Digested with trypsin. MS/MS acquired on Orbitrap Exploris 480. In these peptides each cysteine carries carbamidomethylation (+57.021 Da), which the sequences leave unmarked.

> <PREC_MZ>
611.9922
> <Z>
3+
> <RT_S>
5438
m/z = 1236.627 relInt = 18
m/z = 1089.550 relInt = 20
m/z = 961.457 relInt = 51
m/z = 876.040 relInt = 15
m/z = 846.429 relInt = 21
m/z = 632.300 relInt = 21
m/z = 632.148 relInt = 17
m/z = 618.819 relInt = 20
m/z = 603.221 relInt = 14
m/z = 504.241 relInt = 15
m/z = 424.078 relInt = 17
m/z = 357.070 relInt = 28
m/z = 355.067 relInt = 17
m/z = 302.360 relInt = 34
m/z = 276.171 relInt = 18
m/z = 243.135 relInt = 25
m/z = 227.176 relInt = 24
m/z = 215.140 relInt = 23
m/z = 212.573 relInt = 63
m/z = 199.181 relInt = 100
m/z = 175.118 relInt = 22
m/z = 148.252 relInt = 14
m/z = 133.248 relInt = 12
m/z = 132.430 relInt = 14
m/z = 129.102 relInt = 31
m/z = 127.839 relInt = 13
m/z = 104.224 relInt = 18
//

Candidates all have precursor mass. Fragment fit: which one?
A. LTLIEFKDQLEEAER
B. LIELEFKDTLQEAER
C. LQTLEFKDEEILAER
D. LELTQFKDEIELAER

It's B: LIELEFKDTLQEAER.

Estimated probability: 99%
Explained peaks:
175.118,y1
199.181,a2
215.140,TL internal
227.176,b2
243.135,IE internal
276.171,FK internal
504.241,y4
618.819,y10^2
632.300,y5
846.429,y7
961.457,y8
1089.550,y9
1236.627,y10